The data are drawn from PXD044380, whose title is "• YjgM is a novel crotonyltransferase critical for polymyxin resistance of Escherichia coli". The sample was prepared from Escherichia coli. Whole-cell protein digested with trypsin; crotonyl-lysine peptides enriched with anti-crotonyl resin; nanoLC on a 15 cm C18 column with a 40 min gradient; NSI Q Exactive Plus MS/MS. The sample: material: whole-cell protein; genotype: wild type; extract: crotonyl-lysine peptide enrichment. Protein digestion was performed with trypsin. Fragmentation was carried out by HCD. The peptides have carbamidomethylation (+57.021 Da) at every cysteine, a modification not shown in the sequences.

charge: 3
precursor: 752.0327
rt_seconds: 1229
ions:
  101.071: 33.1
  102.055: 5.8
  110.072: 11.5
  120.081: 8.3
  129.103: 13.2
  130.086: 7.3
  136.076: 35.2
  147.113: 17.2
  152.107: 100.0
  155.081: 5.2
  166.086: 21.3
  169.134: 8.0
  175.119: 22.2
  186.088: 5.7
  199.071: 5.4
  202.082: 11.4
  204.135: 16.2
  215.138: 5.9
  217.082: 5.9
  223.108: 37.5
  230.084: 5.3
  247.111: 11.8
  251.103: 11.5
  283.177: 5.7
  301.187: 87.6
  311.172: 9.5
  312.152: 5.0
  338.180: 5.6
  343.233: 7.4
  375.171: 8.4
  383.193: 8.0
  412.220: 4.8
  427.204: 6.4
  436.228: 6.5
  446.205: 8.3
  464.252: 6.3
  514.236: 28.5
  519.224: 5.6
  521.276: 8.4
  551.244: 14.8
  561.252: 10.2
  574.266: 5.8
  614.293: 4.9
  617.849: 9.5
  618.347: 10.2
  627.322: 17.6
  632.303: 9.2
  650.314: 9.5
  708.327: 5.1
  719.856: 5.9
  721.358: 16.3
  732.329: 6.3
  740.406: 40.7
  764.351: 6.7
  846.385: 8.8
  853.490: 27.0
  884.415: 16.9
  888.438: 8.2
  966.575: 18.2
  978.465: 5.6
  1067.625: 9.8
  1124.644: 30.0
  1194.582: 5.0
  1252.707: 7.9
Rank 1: VM[Oxidation]QAQGSQLTNK[Crotonyl]YAEGYPGK
Reliability: 99%
Modifications: oxidation on M2 and crotonylation on K12 | Calculated mass: 2253.0736 Da | Explained intensity: 38% | Bond coverage: 14 of 19 | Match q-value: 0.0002 | Source protein: Serine hydroxymethyltransferase (glyA, Q8XA55) | Residues: 43-62 | Protein's organism: Escherichia coli | Residues whose order the peaks leave open: V1-M2, G6-Q8, L9-T10, N11-K12
Annotation: y1+ (147.113); y2+ (204.135); y3+ (301.187); y4+ (464.252); y5+ (521.276); y6+ (650.314); y7+ (721.358); y8+ (884.415); y10+ (1194.582); b2+ (247.111); b3+ (375.171); b4+ (446.205); b5+ (574.266); b8+ (846.385); y1-H2O+ (129.103); y1-NH3+ (130.086); y3-H2O+ (283.177); y6-H2O+ (632.303); b3-CH4SO+ (311.172); int TNK[Crotonyl] (412.220); Q immonium (101.071); E immonium (102.055); Y immonium (136.076)